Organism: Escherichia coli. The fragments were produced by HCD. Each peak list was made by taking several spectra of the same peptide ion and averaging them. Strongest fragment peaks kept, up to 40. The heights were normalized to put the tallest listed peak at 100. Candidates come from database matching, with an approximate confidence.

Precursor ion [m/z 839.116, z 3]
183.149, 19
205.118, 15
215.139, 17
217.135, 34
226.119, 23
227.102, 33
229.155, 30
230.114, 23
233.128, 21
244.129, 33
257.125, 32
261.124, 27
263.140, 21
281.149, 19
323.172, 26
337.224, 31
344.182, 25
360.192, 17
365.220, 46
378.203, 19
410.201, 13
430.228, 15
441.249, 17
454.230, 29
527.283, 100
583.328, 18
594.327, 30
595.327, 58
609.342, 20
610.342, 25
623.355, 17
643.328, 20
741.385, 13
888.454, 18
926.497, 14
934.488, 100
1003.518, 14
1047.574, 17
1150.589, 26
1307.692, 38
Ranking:
* AANIALSLPELN(deam)PYIPDDFSLIK - 0.60
Matched peaks: 257.125 b3 | 441.249 b5 | 623.355 b7-H2O | 934.488 y8 | 1047.574 y9 | 1307.692 y11